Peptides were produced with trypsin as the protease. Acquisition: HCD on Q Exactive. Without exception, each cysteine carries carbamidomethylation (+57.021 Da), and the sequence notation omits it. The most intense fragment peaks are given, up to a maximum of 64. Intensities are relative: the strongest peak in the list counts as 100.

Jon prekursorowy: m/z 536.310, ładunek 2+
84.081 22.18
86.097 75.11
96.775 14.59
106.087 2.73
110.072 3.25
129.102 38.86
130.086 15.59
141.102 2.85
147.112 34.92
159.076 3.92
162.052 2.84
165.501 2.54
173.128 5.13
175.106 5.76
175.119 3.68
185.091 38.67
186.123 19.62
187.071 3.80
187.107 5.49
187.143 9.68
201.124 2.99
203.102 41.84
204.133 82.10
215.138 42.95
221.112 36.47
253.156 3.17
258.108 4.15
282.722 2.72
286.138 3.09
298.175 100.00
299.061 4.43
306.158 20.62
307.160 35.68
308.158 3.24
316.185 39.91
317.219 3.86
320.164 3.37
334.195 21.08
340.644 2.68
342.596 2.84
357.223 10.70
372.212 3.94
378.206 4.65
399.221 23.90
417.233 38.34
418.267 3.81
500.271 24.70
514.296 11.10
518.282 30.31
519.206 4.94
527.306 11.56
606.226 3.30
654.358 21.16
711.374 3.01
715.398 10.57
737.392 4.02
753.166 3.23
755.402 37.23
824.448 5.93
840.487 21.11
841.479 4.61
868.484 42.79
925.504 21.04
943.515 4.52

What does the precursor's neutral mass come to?
Using (m/z − 1.00728) × 2, the mass is 1070.605 Da.

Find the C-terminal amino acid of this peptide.
Lysine (K).

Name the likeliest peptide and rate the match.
{"TVRPAETIGK": "99%"}

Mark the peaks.
84.08 imm(K-NH3); 86.10 imm(L/I); 129.10 y1-H2O; 130.09 y1-NH3; 147.11 y1; 173.13 a2; 186.12 y2-H2O; 187.11 y2-NH3; 201.12 b2; 204.13 y2; 317.22 y3; 357.22 b3; 378.21 b7²⁺; 418.27 y4; 527.31 prec-H2O²⁺; 654.36 b6; 715.40 y7; 737.39 b7-H2O; 755.40 b7; 840.49 a8; 868.48 b8; 925.50 b9

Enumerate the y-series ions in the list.
y1, y2, y3, y4 and y7.

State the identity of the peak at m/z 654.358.
That peak, m/z 654.358, is b6: the first 6 residues (TVRPAE), charge 1+.

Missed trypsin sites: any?
None present.